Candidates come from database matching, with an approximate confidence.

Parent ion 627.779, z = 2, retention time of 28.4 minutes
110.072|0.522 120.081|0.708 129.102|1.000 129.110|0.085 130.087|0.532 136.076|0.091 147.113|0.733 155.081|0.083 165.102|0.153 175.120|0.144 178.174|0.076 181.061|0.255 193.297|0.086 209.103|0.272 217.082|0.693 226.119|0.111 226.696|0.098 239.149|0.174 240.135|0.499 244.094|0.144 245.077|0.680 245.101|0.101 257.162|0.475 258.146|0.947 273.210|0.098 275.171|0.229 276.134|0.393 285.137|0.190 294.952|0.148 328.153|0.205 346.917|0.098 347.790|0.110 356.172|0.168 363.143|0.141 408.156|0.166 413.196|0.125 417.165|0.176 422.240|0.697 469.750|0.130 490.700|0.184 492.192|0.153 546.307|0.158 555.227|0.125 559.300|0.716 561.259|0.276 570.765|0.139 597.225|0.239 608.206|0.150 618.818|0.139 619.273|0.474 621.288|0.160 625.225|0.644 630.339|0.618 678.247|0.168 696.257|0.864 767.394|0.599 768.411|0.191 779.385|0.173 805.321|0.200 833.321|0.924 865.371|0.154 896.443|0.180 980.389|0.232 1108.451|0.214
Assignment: DENEHAHFQK (prob. 0.99)
Theoretical neutral mass: 1253.5425 Da
Matched intensity: 78%
Protein match: Amyloid-beta precursor protein (APP, P05067)
Location: 384-393
Fragment ions:
mz,ion
110.072,imm. H
120.081,imm. F
129.102,y1-H2O
130.087,y1-NH3
147.113,y1
209.103,internal HA
217.082,a2
244.094,internal EN
245.077,b2
257.162,y2-H2O
258.146,y2-NH3
275.171,y2
276.134,internal FQ
285.137,internal HF
356.172,internal AHF
408.156,b7-H2O(2+)
413.196,internal HFQ
417.165,b7(2+)
422.240,y3
490.700,b8(2+)
559.300,y4
561.259,y9-H2O(2+)
597.225,a5
619.273,precursor-NH3(2+)
625.225,b5
630.339,y5
678.247,b6-H2O
696.257,b6
767.394,y6
805.321,a7
833.321,b7
896.443,y7
980.389,b8
1108.451,b9

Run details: The sample was obtained from Homo sapiens. Fragmentation technique: HCD.